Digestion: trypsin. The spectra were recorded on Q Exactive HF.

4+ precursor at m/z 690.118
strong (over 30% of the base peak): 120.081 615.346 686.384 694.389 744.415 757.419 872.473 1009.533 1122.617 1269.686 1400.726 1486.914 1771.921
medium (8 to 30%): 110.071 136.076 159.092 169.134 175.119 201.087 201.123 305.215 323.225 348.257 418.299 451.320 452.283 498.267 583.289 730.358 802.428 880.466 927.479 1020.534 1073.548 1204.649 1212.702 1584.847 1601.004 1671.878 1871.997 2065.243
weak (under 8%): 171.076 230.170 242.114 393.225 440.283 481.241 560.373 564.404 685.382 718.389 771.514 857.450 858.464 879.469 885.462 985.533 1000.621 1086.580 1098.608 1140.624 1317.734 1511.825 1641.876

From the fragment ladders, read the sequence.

The precursor m/z of 690.118 at charge 4+ translates to a neutral mass of 2756.443 Da.

y series, reading in from the C-terminus, initial value water plus a proton (19.018):
y1 175.119: +156.101 = R
y? 744.415: +569.296 = unidentified residues
y? 872.473: +128.058 = Q
y? 1009.533: +137.060 = H
y? 1122.617: +113.084 = L/I
y? 1269.686: +147.069 = F
y? 1400.726: +131.040 = M
y? 1584.847: +184.121 = a gap that could be A + L/I
y? 1671.878: +87.031 = S
y? 1871.997: +200.119 = a gap that could be L/I + S, or T + V
Delta (MH+ - last y): 885.45 = unidentified residues

Starting from a proton (1.007), the b series reads from the N-terminus:
b1 452.283: +451.276 = F with the terminal +304.21
b2 615.346: +163.063 = Y
b3 686.384: +71.038 = A
b4 757.419: +71.035 = A
b6 985.533: +228.114 = a gap that could be D + L/I, or E + V
b7 1086.580: +101.047 = T

The complement of y 1871.997 lies 129.04 from b 757.419: E
The complement of y 1871.997 lies 99.07 from b 985.533: V

From these steps alone: (tmtpro)-FYAAEVTS[184.121 Da]MFLHQ[569.296 Da]R. L is written for L/I.

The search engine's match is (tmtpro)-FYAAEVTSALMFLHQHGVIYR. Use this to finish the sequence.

Gap 184.121 -> AL (184.121)
Gap 569.296 -> HGVIY (569.296)
The peptide's calculated mass is 2756.443 Da.

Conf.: 99%
Annotated peaks: 110.071 Imm-H, 120.081 Imm-F, 136.076 Imm-Y, 175.119 y1, 201.087 internal AE, 201.123 internal VT, 305.215 tag ion, 452.283 b1, 615.346 b2, 686.384 b3, 744.415 y6, 757.419 b4, 872.473 y7, 985.533 b6, 1009.533 y8, 1086.580 b7, 1122.617 y9, 1269.686 y10, 1400.726 y11, 1584.847 y13, 1671.878 y14, 1871.997 y16